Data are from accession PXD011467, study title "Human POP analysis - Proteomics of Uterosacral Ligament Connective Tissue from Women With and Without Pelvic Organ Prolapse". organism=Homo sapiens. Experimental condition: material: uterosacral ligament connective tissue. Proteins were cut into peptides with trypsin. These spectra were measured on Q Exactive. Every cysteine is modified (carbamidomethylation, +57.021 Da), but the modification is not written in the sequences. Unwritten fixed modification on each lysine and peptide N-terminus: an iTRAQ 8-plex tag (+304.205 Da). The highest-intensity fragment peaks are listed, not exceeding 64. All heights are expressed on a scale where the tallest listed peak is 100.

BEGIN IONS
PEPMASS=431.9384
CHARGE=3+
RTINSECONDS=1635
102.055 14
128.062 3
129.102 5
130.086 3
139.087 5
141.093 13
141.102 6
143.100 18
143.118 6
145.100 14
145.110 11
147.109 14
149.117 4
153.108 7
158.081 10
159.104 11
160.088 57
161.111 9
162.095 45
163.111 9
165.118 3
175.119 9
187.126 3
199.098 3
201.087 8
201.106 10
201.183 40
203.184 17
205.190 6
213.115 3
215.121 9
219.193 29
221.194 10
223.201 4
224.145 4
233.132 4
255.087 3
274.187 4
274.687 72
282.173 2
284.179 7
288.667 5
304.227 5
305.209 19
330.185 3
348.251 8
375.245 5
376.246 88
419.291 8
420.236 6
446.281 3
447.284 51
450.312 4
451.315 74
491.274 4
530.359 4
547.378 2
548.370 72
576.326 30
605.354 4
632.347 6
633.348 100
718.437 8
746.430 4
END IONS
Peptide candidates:
1. AAEGIPK | 99%
Chemical formula: C44[13C]14H100N14[15N]2O16
Calculated monoisotopic mass: 1292.7914 Da
Explained intensity: 55%
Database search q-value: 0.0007
Annotated peaks: 451.315 [y1], 548.370 [y2], 274.687 [y2(2+)], 376.246 [b1], 447.284 [b2], 576.326 [b3], 633.348 [b4], 746.430 [b5], 530.359 [y2-H2O], 348.251 [a1], 419.291 [a2], 605.354 [a4], 718.437 [a5], 201.087 [int(AE)], 102.055 [immonium E], 305.209 [tag ion]